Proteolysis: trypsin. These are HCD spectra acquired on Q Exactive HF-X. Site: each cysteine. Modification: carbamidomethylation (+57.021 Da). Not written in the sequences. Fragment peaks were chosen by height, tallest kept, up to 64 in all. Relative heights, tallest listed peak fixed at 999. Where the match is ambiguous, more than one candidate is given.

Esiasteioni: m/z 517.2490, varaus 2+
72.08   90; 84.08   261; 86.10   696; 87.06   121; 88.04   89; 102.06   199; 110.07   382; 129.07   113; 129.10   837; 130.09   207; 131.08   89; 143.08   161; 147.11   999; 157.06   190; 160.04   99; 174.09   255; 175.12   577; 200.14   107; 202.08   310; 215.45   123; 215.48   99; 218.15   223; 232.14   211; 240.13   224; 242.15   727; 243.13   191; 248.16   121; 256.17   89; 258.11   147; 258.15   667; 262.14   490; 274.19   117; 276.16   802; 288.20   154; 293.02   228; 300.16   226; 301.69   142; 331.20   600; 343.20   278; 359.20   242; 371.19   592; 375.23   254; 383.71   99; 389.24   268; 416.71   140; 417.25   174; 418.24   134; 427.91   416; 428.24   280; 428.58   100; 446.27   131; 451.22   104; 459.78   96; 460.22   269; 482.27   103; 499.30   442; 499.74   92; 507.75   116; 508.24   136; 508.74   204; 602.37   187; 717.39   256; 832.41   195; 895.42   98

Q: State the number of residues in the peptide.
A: Residue count: 9.

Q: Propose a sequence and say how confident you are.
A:
- NSDN(deam)GKLER | 0.99

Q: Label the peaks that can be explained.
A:
ion	m/z
Imm-K-NH3	84.08
Imm-L/I	86.10
a1	87.06
Imm-D	88.04
Imm-E	102.06
a2	174.09
y1	175.12
b2	202.08
y5^2	301.69
y6^2	359.20
y7^2	416.71
y3	417.25
y8-H2O^2	451.22
y8^2	460.22
precursor-H2O^2	508.24
precursor-NH3^2	508.74
y5	602.37
y6	717.39
y7	832.41

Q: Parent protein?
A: EF2, translation elongation factor 2 (EF2, D7FZQ6), residues 300 to 308.

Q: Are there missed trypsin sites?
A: 1, located after K6.